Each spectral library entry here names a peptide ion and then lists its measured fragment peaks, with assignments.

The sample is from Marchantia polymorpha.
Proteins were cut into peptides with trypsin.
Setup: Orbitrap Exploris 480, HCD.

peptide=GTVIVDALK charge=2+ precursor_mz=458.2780
  757.4805	37% "y7"
  667.3397	2%
  658.4122	100% "y6"
  625.2559	1%
  545.3282	93% "y5"
  527.3171	2% "y5-H2O"
  512.3073	7%
  498.2912	8%
  484.3118	5%
  470.2961	2% "b5"
  467.2836	1%
  449.2733	2% "precursor-H2O^2"
  446.2601	38% "y4"
  429.2339	2% "y4-NH3"
  427.2525	4% "internal VIVD"
  413.2387	5%
  399.2229	41% "internal IVDA"
  385.2079	3%
  371.2280	14% "b4"
  353.2183	4% "b4-H2O"
  343.2332	2% "a4"
  331.2333	30% "y3"
  328.1862	19% "internal IVD"
  300.1547	8% "internal DAL"
  292.1653	1%
  286.1391	36% "internal VDA"
  281.2217	1%
  272.1601	2%
  264.1698	5%
  260.1964	22% "y2"
  258.1442	10% "b3"
  251.1500	1%
  242.1859	4% "y2-H2O"
  240.1339	58% "b3-H2O"
  239.1748	1%
  230.1495	2% "a3"
  221.1280	3%
  215.1389	2%
  215.1022	8% "internal VD"
  213.1593	24% "internal VI"
  213.1230	1%
  212.1389	12%
  207.1118	1%
  201.1230	5% "internal TV"
  195.1125	3%
  187.1076	1% "internal VD-CO"
  187.0710	5% "internal DA"
  185.1646	49% "internal VI-CO"
  185.1286	3% "internal AL"
  179.0812	3%
  175.1188	3%
  173.1282	13% "internal TV-CO"
  159.0762	34% "b2"
  157.1334	3% "internal AL-CO"
  156.0763	1%
  155.1170	1%
  151.0863	4%
  147.1125	29% "y1"
  141.0656	20% "b2-H2O"
  136.0754	1%
  131.0813	38% "a2"
  130.0860	11% "y1-NH3"
  129.1020	17% "y1-H2O"
  120.0806	5%
Match confidence: high, 99%

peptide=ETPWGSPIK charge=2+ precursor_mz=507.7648
  914.5280	10%
  855.5031	19%
  828.4225	12%
  800.4866	25%
  784.4338	67% "y7"
  758.4370	23%
  722.3711	11%
  687.3848	93% "y6"
  659.3707	42%
  638.3299	12% "internal PWGSPI"
  621.3325	11%
  588.3343	60%
  532.2824	13%
  530.3302	8%
  525.2448	13% "internal PWGSP"
  501.3018	61% "y5"
  483.2924	13% "y5-H2O"
  475.2526	33%
  444.2806	14% "y4"
  428.2474	12%
  428.1912	23% "internal PWGS"
  414.2711	8%
  414.2339	10%
  392.7203	100% "y7^2"
  381.2492	18%
  357.2487	42% "y3"
  329.1461	8%
  327.2019	23%
  303.2002	16%
  284.1389	20%
  282.1806	22%
  256.1438	28%
  249.1280	13%
  231.0979	13% "b2"
  228.1341	10%
  214.1182	75%
  213.1590	9%
  213.0867	18% "b2-H2O"
  203.1021	33% "a2"
  201.1230	28%
  200.1388	13%
  197.1287	12%
  197.0917	16%
  186.0865	10%
  185.1645	21%
  185.0916	38%
  183.1490	9%
  175.1186	24%
  169.1332	32%
  169.0970	16%
  159.0913	10% "imm(W)"
  159.0763	16%
  158.0806	20%
  147.1124	66% "y1"
  143.1176	11%
  141.0657	8%
  140.0703	44%
  136.0754	18%
  131.0814	27%
  131.0702	11%
  130.0860	29% "y1-NH3"
  129.1019	42% "y1-H2O"
  125.0708	16%
  120.0805	32%
Match confidence: high, 99%

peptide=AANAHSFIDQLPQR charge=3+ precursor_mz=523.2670
  1103.5812	4% "y9"
  1055.4889	11% "b10"
  1040.5239	4%
  1039.5201	4%
  944.4590	2%
  927.4305	12% "b9"
  911.4238	30%
  856.3969	3%
  812.4014	10% "b8"
  785.3559	5%
  756.3994	18% "y6"
  741.3719	3%
  725.8717	3%
  699.3206	16% "b7"
  686.3129	6%
  682.3030	4%
  681.3085	12% "b7-H2O"
  671.3234	5% "a7"
  669.8568	3%
  653.3127	3%
  641.3715	12% "y5"
  624.3447	10% "y5-NH3"
  613.8140	4%
  611.8331	3%
  600.2769	6%
  552.2510	12% "b6"
  534.2414	4% "b6-H2O"
  520.7648	5%
  520.2637	5%
  513.3129	17% "y4"
  465.2194	8% "b5"
  464.2191	3% "b9^2"
  437.2254	5% "a5"
  400.2295	100% "y3"
  392.7071	6%
  383.2029	9% "y3-NH3"
  382.2183	3% "y3-H2O"
  336.1662	6%
  323.1464	4% "internal NAH"
  319.1608	3%
  313.1606	3%
  303.1765	6% "y2"
  286.1509	3% "y2-NH3"
  244.0925	9% "internal DQ"
  228.1707	3%
  228.1338	11%
  226.1180	11% "internal PQ"
  214.1548	5%
  211.1070	7%
  200.6186	17% "y3^2"
  197.1280	5%
  196.1444	3%
  194.0811	5%
  177.0868	3%
  175.1187	23% "y1"
  159.1128	4%
  159.0763	3%
  158.0925	3% "y1-NH3"
  147.1126	5%
  143.0814	10% "b2"
  133.0605	7%
  130.0863	4%
  129.1020	44%
  120.0807	4% "imm(F)"
Match confidence: fairly high, 90%

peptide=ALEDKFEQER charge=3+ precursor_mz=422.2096
  1080.4937	3% "y8"
  951.4534	10% "y7"
  836.4246	14% "y6"
  718.3148	3%
  708.3299	97% "y5"
  691.3036	4% "y5-NH3"
  690.3172	2% "y5-H2O"
  680.3607	2%
  672.4009	2%
  672.3109	2%
  631.2704	2%
  597.2926	6% "y9^2"
  561.2617	53% "y4"
  551.3181	3%
  544.2397	2% "y4-NH3"
  543.2509	7% "y4-H2O"
  540.7506	12% "y8^2"
  531.7451	42% "y8-H2O^2"
  522.7391	6%
  520.2389	4% "internal EDKF"
  502.2288	10%
  484.2188	6%
  476.2292	16% "y7^2"
  474.2344	6%
  472.2867	2%
  467.7195	2% "y7-NH3^2"
  467.2257	2% "y7-H2O^2"
  466.1923	2%
  432.2192	23% "y3"
  418.7157	19% "y6^2"
  415.1927	6% "y3-NH3"
  414.2087	2% "y3-H2O"
  410.2027	6% "y6-NH3^2"
  397.1820	2%
  391.1971	2% "internal DKF"
  367.1973	3%
  355.1602	4%
  337.1502	7%
  304.1613	9% "y2"
  287.1347	2% "y2-NH3"
  269.1242	2%
  265.1175	4%
  249.1228	2%
  244.1286	10% "internal DK"
  243.1334	3% "internal LE"
  231.1485	2%
  227.0660	4%
  226.1182	18%
  217.0811	2%
  215.1388	9% "internal LE-CO"
  209.0918	4%
  204.1340	3%
  199.0713	3%
  185.1282	18% "b2"
  184.1078	2%
  181.0611	2%
  175.1187	22% "y1"
  158.0922	3% "y1-NH3"
  157.1333	100% "a2"
  147.1127	2%
  143.1177	2%
  136.0754	14%
  129.1020	84%
  120.0806	12% "imm(F)"
Match confidence: high, 99%